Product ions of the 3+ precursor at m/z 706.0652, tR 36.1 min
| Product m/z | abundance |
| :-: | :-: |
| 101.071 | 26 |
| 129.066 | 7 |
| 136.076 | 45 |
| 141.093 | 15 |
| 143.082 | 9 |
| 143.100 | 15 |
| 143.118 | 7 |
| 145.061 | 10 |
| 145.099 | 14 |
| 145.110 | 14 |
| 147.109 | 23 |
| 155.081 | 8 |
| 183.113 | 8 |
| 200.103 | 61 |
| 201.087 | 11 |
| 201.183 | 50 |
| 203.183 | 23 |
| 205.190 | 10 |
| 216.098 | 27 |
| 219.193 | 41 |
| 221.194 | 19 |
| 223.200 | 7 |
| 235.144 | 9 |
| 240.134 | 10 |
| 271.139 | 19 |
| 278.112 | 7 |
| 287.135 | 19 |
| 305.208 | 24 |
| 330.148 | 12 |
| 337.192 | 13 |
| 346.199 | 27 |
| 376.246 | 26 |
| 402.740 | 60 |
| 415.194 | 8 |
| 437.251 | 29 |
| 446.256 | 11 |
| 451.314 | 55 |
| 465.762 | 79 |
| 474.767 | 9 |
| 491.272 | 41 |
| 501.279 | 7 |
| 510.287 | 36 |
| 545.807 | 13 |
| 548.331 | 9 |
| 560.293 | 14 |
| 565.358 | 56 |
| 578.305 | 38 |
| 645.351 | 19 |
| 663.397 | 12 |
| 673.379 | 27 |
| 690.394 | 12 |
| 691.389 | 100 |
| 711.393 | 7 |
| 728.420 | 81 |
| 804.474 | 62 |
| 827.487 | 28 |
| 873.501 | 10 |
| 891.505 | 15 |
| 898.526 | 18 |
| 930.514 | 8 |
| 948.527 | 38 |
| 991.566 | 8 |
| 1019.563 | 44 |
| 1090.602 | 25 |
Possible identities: {"[iTRAQ8plex]-AN[Deamidated]SLISGAAQAVYNK[iTRAQ8plex]": "near certain, 99%"}
Chemical formula: C79[13C]14H154N24[15N]2O29
Precursor error: -2.3 ppm
Matched intensity: 61%
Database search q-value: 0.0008
Species: Microcystis aeruginosa
Neutral mass: 2115.174 Da
Interpreted peaks: 691.389 b4, 728.420 y3, 804.474 b5, 200.103 internal-AQ, 565.358 y2, 451.314 y1, 136.076 immonium Y, 1019.563 b8, 491.272 b2, 948.527 b7, 578.305 b3, 827.487 y4, 216.098 internal-SGA, 673.379 b4-H2O, 101.071 immonium Q, 376.246 b1, 1090.602 b9, 305.208 tag ion, 271.139 internal-AAQ, 287.135 internal-SGAA, 898.526 y5, 891.505 b6, 560.293 b3-H2O, 663.397 a4, 873.501 b6-H2O, 145.061 internal-SG, 143.082 internal-AA, 548.331 y2-NH3, 930.514 b7-H2O, 991.566 a8, 129.066 internal-GA, 711.393 y3-NH3, 278.112 internal-YN

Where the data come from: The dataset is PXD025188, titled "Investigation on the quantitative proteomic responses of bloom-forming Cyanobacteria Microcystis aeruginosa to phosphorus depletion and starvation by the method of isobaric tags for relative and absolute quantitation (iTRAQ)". The sample is from Microcystis aeruginosa. Recorded for this sample: strain: FACHB-905; material: cells; medium: BG-11 with varied phosphorus; time: 7 days; mixed conditions: phosphorus 5.4 mg/L (2 replicates), 0.054 mg/L (3 replicates), 0 mg/L (3 replicates); fraction: SCX fraction 5. Digestion of the proteins employed trypsin. Note that the data were acquired on Q Exactive HF with HCD fragmentation.